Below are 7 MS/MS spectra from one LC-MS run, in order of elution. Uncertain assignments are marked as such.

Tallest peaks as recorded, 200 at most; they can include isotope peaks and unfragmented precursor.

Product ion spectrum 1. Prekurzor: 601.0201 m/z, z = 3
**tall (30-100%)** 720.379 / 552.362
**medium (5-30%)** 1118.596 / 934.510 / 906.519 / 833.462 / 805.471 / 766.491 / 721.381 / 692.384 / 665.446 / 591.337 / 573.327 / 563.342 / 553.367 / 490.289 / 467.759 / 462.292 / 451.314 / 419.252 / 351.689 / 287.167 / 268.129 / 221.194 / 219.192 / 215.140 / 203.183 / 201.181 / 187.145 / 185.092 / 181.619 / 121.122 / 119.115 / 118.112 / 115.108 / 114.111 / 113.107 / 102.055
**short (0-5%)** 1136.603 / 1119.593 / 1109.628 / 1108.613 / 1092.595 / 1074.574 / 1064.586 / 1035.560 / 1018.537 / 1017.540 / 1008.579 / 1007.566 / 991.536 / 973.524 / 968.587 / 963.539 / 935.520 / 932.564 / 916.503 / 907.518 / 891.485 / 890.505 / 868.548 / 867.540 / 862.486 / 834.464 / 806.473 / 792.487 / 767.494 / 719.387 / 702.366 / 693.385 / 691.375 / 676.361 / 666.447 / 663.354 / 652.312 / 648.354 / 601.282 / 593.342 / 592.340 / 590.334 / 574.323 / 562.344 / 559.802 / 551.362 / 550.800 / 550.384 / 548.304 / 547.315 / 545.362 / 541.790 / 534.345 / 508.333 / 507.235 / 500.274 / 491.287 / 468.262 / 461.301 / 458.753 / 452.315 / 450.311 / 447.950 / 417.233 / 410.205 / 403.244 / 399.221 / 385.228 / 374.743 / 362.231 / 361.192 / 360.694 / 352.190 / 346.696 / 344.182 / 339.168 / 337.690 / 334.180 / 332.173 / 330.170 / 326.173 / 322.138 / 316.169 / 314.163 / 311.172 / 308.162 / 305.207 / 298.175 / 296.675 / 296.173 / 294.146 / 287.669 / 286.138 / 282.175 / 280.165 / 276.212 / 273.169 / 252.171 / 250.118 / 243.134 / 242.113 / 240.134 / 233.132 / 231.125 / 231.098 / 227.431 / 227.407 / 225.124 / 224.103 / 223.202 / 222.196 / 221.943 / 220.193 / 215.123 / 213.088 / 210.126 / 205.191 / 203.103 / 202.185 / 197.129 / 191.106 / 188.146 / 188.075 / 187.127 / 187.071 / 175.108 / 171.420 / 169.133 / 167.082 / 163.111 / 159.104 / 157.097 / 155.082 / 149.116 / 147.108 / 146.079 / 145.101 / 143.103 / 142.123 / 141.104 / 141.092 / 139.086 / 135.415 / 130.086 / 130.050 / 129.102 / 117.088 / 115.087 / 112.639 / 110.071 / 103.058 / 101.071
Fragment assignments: no ion series assigned
Match: unidentified
Observed mass: 1800.038 Da

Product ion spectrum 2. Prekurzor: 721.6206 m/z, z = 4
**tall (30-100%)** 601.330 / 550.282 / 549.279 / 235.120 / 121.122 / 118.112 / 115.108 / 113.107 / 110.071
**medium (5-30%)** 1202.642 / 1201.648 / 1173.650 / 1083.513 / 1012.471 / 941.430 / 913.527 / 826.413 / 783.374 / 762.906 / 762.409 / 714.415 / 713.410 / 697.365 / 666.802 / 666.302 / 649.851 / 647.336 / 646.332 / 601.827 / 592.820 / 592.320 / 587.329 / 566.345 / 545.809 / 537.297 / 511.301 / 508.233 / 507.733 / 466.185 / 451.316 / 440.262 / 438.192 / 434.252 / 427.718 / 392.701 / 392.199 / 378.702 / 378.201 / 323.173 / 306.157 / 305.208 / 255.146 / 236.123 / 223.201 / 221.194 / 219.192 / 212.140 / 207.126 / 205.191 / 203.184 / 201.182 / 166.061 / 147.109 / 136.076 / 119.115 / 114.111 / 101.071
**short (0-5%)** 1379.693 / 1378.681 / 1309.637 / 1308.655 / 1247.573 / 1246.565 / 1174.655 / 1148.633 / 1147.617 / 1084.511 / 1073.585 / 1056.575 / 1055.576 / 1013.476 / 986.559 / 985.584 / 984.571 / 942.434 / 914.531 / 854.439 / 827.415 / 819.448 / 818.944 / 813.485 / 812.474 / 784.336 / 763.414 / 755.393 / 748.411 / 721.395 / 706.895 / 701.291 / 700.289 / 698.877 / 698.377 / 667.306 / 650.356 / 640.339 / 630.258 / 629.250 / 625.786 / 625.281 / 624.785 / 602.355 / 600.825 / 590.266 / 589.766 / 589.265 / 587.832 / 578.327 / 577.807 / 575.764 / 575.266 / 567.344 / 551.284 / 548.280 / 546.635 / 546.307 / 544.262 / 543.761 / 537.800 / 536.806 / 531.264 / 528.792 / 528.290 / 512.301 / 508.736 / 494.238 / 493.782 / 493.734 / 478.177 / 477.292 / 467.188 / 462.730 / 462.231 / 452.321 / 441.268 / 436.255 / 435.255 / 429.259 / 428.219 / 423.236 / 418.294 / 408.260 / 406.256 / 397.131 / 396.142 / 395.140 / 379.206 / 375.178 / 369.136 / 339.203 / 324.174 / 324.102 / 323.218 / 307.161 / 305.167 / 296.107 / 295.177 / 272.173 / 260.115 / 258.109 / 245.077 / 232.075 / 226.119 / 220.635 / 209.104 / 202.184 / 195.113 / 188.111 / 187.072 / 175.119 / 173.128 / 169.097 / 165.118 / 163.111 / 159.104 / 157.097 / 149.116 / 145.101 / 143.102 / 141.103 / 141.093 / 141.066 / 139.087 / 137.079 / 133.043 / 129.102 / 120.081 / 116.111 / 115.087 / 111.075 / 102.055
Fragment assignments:
  601.330 b8++
  121.122 reporter ion
  113.107 reporter ion
  118.112 reporter ion
  115.108 reporter ion
  114.111 reporter ion
  136.076 imm(Y)
  601.827 b8++ isotope
  119.115 reporter ion
  1201.648 b8
  762.409 b11++
  323.173 internal-QPP
  511.301 y5
  697.365 y7
  440.262 y4
  592.320 b8-H2O++
  762.906 b11++ isotope
  255.146 y2-NH3
  826.413 y8
  1012.471 y10
  941.430 y9
  1173.650 a8
  1202.642 b8 isotope
  1083.513 y11
  101.071 imm(Q)
  649.851 b9++
  537.297 b7++
  592.820 b8-H2O++ isotope
  272.173 y2
  528.290 b7-H2O++
  436.255 internal-PPQL
  818.944 b12++
  650.356 b9++ isotope
  827.415 y8 isotope
  1246.565 y12
  1073.585 b7
  324.174 internal-QPP isotope
  116.111 reporter ion
  493.782 b6++
  1013.476 y10 isotope
  441.268 y4 isotope
  942.434 y9 isotope
  102.055 imm(E)
  1174.655 a8 isotope
  1084.511 y11 isotope
  640.339 y6
  175.119 y1
  429.259 b5++
  1247.573 y12 isotope
  537.800 b7++ isotope
  986.559 b6
  528.792 b7-H2O++ isotope
  512.301 y5 isotope
  137.079 imm(Y) isotope
  1055.576 b7-H2O
  1056.575 b7-H2O isotope
  258.109 internal-AAD
  423.236 y4-NH3
  819.448 b12++ isotope
  418.294 b1
  763.414 b11++ 2nd isotope
  220.635 y4++
  339.203 internal-PQL
Match: [+304.2054]-IRGPEESQPPQLYAADEGEAPAPR at M+1
Confidence: 0.99
Matched intensity: 42%
Protein's organism: Capra hircus
Observed mass: 2882.453 Da (M+1 peak)

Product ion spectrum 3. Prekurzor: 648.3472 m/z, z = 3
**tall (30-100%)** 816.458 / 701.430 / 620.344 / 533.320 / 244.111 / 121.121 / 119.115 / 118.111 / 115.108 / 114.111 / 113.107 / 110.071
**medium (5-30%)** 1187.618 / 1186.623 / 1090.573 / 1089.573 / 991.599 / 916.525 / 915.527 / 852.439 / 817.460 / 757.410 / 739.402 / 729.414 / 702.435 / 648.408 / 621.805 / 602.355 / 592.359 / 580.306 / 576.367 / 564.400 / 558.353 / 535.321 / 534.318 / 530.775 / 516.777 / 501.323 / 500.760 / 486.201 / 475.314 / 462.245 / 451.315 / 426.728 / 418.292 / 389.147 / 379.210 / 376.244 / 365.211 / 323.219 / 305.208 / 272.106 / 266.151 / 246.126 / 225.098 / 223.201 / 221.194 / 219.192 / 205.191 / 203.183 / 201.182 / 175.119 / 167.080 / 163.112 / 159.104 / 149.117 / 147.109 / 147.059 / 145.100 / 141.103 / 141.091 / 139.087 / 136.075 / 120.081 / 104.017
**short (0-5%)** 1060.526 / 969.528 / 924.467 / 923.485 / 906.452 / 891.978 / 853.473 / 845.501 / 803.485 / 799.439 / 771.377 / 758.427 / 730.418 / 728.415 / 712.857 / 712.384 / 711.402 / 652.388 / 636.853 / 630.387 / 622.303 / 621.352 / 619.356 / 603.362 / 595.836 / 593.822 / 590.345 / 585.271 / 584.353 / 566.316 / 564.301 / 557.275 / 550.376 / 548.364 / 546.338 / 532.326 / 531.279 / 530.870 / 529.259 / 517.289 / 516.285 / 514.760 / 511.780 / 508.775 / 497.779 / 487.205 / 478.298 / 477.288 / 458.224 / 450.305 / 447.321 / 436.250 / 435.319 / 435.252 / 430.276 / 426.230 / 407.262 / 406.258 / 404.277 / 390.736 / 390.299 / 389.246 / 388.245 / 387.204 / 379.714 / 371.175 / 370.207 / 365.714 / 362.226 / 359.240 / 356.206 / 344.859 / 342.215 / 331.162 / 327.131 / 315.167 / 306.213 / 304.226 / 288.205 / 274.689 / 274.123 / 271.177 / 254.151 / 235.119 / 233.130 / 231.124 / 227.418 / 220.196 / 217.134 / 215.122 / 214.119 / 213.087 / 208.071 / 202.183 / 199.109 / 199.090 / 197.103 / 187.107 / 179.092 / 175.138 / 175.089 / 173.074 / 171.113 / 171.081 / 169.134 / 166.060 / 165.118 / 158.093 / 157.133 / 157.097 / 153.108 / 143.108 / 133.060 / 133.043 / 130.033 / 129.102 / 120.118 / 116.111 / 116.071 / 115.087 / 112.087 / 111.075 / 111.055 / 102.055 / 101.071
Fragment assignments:
  110.071 imm(H)
  113.107 reporter ion
  119.115 reporter ion
  114.111 reporter ion
  118.111 reporter ion
  115.108 reporter ion
  121.121 reporter ion
  533.320 b2
  244.111 internal-PC[+71.0371]-CO
  816.458 y8
  701.430 y7
  175.119 y1
  915.527 y9
  602.355 y6
  1186.623 y11
  1089.573 y10
  418.292 b1
  272.106 internal-PC[+71.0371]
  729.414 a4
  486.201 internal-PC[+71.0371]VD
  534.318 b2 isotope
  757.410 b4
  621.805 b8++
  379.210 b4++
  1187.618 y11 isotope
  817.460 y8 isotope
  1090.573 y10 isotope
  916.525 y9 isotope
  246.126 internal-C[+71.0371]V-CO
  225.098 internal-SH
  592.359 a3
  739.402 b4-H2O
  702.435 y7 isotope
  389.147 internal-C[+71.0371]VD
  271.177 y2-NH3
  390.299 a1
  158.093 y1-NH3
  197.103 internal-SH-CO
  430.276 y4
  371.175 internal-PC[+71.0371]V
  116.111 reporter ion
  603.362 y6 isotope
  712.857 b10-H2O++
  730.418 a4 isotope
  120.118 reporter ion
  622.303 b8++ isotope
  342.215 y3-NH3
  111.075 imm(H) isotope
  359.240 y3
  514.760 b6++
  288.205 y2
  585.271 internal-PC[+71.0371]VDV
  112.087 imm(R-NH3)
  799.439 y8-NH3
  379.714 b4++ isotope
  584.353 y6-H2O
  370.207 b4-H2O++
  274.123 internal-C[+71.0371]V
  315.167 internal-TAAA
  214.119 internal-AAA
  487.205 internal-PC[+71.0371]VD isotope
  593.822 y11++
  235.119 internal-HP
  564.301 b7++
Match: [+304.2054]-LDSHPC[+71.0371]VDVTAAALR
Confidence: 0.90
Matched intensity: 60%
Observed mass: 1942.020 Da

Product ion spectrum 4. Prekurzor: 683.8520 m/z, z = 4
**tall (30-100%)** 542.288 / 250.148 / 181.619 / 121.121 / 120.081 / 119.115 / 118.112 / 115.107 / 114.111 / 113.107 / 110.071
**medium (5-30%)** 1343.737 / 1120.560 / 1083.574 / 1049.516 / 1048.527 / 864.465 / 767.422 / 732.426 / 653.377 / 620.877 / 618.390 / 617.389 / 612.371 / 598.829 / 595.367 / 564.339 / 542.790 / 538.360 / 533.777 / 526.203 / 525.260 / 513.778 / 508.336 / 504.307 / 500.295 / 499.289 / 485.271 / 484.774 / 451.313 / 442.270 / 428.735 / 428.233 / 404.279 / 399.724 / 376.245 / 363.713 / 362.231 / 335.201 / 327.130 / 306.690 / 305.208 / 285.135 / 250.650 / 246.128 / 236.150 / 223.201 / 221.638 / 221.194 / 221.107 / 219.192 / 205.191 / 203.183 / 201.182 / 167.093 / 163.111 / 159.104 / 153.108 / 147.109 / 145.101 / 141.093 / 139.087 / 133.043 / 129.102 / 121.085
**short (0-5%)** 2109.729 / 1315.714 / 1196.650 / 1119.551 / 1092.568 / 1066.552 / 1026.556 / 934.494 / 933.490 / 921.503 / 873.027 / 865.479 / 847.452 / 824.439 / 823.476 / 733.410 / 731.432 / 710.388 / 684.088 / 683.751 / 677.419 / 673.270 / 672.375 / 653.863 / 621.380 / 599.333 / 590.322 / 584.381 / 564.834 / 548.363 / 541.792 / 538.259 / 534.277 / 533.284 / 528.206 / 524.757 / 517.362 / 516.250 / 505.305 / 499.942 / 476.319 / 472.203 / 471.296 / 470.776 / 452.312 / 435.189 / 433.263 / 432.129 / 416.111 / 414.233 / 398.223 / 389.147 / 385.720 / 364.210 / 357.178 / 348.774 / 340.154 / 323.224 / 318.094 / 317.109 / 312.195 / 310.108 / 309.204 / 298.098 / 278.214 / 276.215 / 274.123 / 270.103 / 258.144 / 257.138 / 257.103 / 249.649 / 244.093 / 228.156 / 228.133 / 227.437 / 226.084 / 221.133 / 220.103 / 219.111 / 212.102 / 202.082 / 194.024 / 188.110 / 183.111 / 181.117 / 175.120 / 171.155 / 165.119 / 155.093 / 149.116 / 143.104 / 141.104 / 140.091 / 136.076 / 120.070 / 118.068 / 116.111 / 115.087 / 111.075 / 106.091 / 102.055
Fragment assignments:
  110.071 imm(H)
  113.107 reporter ion
  542.288 b6++
  114.111 reporter ion
  115.107 reporter ion
  250.148 b1++
  118.112 reporter ion
  119.115 reporter ion
  121.121 reporter ion
  428.233 b4++
  499.289 b1
  542.790 b6++ isotope
  451.313 y1
  598.829 b7++
  864.465 y5
  363.713 b3++
  538.360 y2
  526.203 internal-HC[+57.0215]ID
  133.043 imm(C(cam))
  1083.574 b6
  500.295 b1 isotope
  327.130 internal-DPN
  306.690 b2++
  484.774 b5++
  533.777 b6-NH3++
  767.422 y4
  428.735 b4++ isotope
  653.377 y3
  1343.737 b8
  285.135 internal-FH
  612.371 b2
  250.650 b1++ isotope
  485.271 b5++ isotope
  246.128 internal-C[+57.0215]I-CO
  599.333 b7++ isotope
  244.093 internal-NE
  471.296 a1
  672.375 b8++
  1196.650 b7
  111.075 imm(H) isotope
  584.381 a2
  102.055 imm(E)
  116.111 reporter ion
  212.102 internal-PN
  1092.568 y7
  228.133 internal-LN
  270.103 internal-HC[+57.0215]-CO
  472.203 internal-NEID
  1066.552 b6-NH3
  847.452 y5-NH3
  257.138 internal-FH-CO
  298.098 internal-HC[+57.0215]
  452.312 y1 isotope
  590.322 b7-NH3++
  274.123 internal-C[+57.0215]I
  533.284 b6-H2O++
  534.277 b6-NH3++ isotope
  317.109 internal-NDS
  389.147 internal-C[+57.0215]ID
Match: [+304.2054]-H[+57.0215]LNEIDLFHC[+57.0215]IDPNDSK[+304.2054]
Confidence: 0.75
Also possible: something else [0.25]
Observed mass: 2731.379 Da

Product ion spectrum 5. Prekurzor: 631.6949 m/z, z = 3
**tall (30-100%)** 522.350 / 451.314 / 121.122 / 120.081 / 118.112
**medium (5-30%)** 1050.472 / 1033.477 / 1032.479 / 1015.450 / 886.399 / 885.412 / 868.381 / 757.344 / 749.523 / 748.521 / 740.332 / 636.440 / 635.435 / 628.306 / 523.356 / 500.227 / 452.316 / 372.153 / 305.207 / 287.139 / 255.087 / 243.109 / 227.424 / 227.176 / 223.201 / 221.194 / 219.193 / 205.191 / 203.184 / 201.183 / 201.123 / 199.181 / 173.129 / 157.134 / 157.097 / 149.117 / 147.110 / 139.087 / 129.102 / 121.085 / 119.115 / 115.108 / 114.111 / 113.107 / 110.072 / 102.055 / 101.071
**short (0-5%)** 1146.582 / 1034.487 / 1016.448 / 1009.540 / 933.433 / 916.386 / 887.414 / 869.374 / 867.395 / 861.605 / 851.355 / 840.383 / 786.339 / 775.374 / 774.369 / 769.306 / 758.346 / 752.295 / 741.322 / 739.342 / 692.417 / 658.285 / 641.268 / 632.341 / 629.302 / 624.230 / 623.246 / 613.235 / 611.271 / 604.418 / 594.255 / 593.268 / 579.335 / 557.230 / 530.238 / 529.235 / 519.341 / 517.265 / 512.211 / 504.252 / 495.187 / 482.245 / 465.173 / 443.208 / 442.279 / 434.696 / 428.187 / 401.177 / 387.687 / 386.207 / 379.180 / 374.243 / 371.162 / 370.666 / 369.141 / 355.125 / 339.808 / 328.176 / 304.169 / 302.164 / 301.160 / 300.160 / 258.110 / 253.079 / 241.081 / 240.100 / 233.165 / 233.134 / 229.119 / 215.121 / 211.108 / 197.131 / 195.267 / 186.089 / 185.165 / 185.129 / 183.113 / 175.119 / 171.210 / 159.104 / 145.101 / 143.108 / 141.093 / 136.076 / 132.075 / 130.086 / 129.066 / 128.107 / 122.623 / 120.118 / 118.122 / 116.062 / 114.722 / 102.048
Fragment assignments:
  121.122 reporter ion
  522.350 y2
  451.314 y1
  118.112 reporter ion
  635.435 y3
  114.111 reporter ion
  113.107 reporter ion
  119.115 reporter ion
  115.108 reporter ion
  523.356 y2 isotope
  101.071 imm(Q)
  748.521 y4
  885.412 b8
  636.440 y3 isotope
  201.123 b2
  452.316 y1 isotope
  757.344 b7
  102.055 imm(E)
  1032.479 b9
  868.381 b8-NH3
  1033.477 b9 isotope
  628.306 b6
  173.129 a2
  740.332 b7-NH3
  1015.450 b9-NH3
  749.523 y4 isotope
  372.153 internal-NQE
  611.271 b6-NH3
  867.395 b8-H2O
  1016.448 b9-NH3 isotope
  183.113 b2-H2O
  120.118 reporter ion
  401.177 internal-TGQN
  118.122 reporter ion
  386.207 b4
  428.187 internal-GQNQ
  758.346 b7 isotope
  861.605 y5
  739.342 b7-H2O
  1034.487 b9 2nd isotope
  374.243 internal-FLL
Match: VTGQNQEQFLLLAK[+304.2054]
Confidence: 0.99
Matched intensity: 50%
Observed mass: 1892.063 Da

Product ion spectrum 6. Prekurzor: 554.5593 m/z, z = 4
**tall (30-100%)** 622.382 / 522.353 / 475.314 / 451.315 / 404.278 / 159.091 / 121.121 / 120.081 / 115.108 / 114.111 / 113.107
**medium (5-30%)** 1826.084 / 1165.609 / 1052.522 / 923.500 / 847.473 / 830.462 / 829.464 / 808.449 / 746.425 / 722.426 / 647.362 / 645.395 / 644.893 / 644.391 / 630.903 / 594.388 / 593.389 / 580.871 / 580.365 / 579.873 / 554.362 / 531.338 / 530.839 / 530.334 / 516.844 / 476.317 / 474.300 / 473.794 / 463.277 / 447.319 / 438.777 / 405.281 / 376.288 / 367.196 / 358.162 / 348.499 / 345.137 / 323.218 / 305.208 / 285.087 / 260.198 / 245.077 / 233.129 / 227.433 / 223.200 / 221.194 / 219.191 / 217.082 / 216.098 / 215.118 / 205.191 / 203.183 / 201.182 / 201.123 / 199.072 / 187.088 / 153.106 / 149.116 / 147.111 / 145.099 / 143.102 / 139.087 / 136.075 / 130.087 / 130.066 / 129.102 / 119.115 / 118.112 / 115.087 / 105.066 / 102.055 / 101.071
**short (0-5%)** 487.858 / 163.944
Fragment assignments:
  115.108 reporter ion
  159.091 imm(W)
  475.314 b2
  404.278 b1
  451.315 y1
  121.121 reporter ion
  113.107 reporter ion
  114.111 reporter ion
  622.382 b3
  522.353 y2
  305.208 intact tag
  102.055 imm(E)
  119.115 reporter ion
  118.112 reporter ion
  593.389 y3
  594.388 y3 isotope
  1052.522 b6
  101.071 imm(Q)
  722.426 y4
  476.317 b2 isotope
  376.288 a1
  1165.609 b7
  345.137 internal-SQE
  447.319 a2
  405.281 b1 isotope
Match: [+304.2054]-VAFWN[+0.9840]ELLSQEAAK[+304.2054]
Confidence: 0.98
Matched intensity: 49%
Observed mass: 2214.208 Da

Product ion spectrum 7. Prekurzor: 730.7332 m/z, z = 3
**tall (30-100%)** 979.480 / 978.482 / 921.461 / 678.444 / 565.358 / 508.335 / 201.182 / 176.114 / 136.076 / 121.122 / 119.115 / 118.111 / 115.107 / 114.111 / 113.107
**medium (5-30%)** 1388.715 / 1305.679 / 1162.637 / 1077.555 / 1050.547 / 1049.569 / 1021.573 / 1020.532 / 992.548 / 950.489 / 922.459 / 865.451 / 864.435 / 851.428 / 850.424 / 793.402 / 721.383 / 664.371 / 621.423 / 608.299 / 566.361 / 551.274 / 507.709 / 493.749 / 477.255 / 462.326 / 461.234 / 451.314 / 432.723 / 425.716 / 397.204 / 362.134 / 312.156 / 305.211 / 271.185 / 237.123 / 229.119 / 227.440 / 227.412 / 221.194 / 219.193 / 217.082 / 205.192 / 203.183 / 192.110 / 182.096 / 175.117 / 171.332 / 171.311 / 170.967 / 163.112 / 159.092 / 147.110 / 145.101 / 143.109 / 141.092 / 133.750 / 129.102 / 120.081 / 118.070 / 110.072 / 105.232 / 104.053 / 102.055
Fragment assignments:
  114.111 reporter ion
  136.076 imm(Y)
  508.335 y2
  921.461 b5
  121.122 reporter ion
  978.482 b6
  113.107 reporter ion
  118.111 reporter ion
  115.107 reporter ion
  119.115 reporter ion
  979.480 b6 isotope
  850.424 b4
  608.299 b2
  102.055 imm(E)
  451.314 y1
  477.255 b1
  950.489 a6
  621.423 y3
  922.459 b5 isotope
  721.383 b3
  1077.555 b7
  1305.679 b9
  851.428 b4 isotope
  305.211 intact tag
  1388.715 b10-H2O
  104.053 imm(M)
Match: [+304.2054]-D[+57.0215]MLEAGVLDTYLGK[+304.2054]
Confidence: 0.70
Also possible: something else [0.30]
Observed mass: 2189.178 Da

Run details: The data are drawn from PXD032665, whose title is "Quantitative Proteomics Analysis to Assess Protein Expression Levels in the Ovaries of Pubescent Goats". The sample material stems from Capra hircus. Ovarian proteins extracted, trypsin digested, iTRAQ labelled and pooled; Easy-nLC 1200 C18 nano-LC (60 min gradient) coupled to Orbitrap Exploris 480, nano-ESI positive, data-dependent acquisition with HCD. The sample: strain: Anhui white goat; material: ovary; itraq mix: prepubertal and pubertal ovaries. Protease used: trypsin.